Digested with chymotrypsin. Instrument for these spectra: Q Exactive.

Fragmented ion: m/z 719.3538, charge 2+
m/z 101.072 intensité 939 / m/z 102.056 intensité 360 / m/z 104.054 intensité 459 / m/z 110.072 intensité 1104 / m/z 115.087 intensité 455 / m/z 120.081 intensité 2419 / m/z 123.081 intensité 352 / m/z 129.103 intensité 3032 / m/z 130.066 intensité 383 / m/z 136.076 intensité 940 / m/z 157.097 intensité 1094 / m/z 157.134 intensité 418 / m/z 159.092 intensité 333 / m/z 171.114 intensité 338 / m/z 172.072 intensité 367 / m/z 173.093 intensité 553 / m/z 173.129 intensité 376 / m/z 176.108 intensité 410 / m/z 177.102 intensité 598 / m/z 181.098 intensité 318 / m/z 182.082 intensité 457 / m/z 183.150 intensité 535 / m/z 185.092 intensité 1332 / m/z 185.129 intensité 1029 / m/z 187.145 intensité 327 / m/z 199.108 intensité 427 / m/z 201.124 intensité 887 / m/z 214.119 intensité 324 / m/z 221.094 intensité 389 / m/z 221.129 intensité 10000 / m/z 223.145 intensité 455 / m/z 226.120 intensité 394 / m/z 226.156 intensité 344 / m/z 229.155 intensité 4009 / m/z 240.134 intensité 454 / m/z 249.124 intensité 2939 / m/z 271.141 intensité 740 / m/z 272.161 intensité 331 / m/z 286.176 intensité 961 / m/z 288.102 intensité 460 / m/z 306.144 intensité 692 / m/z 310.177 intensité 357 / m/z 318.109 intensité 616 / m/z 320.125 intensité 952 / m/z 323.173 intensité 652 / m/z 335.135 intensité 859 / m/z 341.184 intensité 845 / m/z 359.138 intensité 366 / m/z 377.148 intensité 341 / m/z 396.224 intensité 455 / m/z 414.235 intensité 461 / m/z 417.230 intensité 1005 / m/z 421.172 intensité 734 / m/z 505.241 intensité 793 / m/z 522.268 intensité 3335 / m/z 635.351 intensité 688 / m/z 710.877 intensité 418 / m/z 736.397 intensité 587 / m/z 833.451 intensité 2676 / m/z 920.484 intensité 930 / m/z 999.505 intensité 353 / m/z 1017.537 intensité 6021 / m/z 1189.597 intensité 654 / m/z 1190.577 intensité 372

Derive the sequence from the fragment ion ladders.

Precursor neutral mass is 1436.693 Da (m/z 719.3538, charge state 2+).

y series read C-terminus first; origin at water plus a proton (19.018):
y1 182.082: +163.064 = Y
y? 522.268: +340.186 = an unread stretch
y? 635.351: +113.083 = L/I
y? 736.397: +101.046 = T
y? 833.451: +97.054 = P
y? 920.484: +87.033 = S
y? 1017.537: +97.053 = P
Final y -> MH+: 420.16 = an unread stretch

b ladder from the N-terminus, baseline proton = 1.007:
b2 249.124: +248.117 = a gap (could be F + T, in either order)
b3 306.144: +57.020 = G
b4 421.172: +115.028 = D

That gives <248.117>GDPSPTL<340.186>Y; these steps do not settle the rest. I and L are not distinguished.

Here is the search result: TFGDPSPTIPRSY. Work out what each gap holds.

248.117: TF, 248.116 by calculation
340.186: PRS, 340.186 by calculation
Peptide mass: 1436.694 Da (calculated).

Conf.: 0.99
Annotated peaks: 120.08: Imm-F, 136.08: Imm-Y, 157.10: internal-PS-CO, 171.11: internal-PT-CO, 181.10: internal-PT-H2O, 182.08: y1, 185.09: internal-PS, 199.11: internal-PT, 221.13: a2, 249.12: b2, 306.14: b3, 320.13: internal-FGD, 417.23: y7^2+, 421.17: b4, 505.24: y4-NH3, 522.27: y4, 635.35: y5, 736.40: y6, 833.45: y7, 920.48: y8, 1017.54: y9